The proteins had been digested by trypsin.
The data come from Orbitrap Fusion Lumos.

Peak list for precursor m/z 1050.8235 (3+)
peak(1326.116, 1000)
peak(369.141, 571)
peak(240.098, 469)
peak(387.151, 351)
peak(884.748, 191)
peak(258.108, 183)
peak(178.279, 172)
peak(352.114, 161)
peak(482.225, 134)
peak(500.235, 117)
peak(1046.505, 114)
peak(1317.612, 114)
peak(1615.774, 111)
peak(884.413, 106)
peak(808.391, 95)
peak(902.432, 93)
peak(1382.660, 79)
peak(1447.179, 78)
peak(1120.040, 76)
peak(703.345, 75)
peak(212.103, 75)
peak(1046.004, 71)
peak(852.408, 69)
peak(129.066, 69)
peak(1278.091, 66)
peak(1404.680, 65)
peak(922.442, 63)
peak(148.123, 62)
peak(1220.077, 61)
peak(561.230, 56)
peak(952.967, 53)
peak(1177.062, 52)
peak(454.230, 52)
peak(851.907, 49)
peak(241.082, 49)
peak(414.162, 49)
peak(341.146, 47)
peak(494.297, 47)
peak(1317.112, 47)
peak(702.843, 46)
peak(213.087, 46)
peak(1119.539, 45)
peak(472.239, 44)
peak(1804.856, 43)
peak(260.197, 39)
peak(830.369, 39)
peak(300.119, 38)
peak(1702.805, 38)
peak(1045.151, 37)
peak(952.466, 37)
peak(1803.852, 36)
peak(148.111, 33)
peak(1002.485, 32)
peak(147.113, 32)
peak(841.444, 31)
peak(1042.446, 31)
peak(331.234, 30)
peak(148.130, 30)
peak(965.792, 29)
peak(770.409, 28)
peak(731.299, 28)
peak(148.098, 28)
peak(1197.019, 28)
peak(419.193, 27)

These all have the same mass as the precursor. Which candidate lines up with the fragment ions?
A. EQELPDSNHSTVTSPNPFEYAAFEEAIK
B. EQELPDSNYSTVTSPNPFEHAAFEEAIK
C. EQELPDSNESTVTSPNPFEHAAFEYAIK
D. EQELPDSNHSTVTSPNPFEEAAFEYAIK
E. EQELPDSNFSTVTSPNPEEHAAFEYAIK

It's E: EQELPDSNFSTVTSPNPEEHAAFEYAIK.

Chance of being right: 0.99
Annotated peaks: 147.11 [y1], 212.10 [internal-PN], 213.09 [internal-PD], 240.10 [b2-H2O], 241.08 [b2-NH3], 258.11 [b2], 260.20 [y2], 300.12 [internal-PDS], 331.23 [y3], 341.15 [internal-NPE], 369.14 [b3-H2O], 387.15 [b3], 414.16 [internal-PDSN], 419.19 [internal-AAFE], 472.24 [a4], 482.23 [b4-H2O], 494.30 [y4], 500.24 [b4], 561.23 [internal-PDSNF], 702.84 [y12^2+], 703.35 [y12^2+ isotope], 770.41 [y6], 808.39 [y14^2+], 841.44 [y7], 851.91 [y15^2+], 852.41 [y15^2+ isotope], 902.43 [y16^2+], 1002.49 [y18^2+], 1042.45 [b9-H2O], 1045.15 [precursor-NH3^3+], 1046.00 [y19^2+], 1046.51 [y19^2+ isotope], 1119.54 [y20^2+], 1120.04 [y20^2+ isotope], 1220.08 [y22^2+], 1317.11 [y24-H2O^2+], 1317.61 [y24-NH3^2+], 1326.12 [y24^2+], 1382.66 [y25^2+], 1404.68 [y12], 1447.18 [y26^2+], 1615.77 [y14], 1702.81 [y15], 1803.85 [y16], 1804.86 [y16 isotope]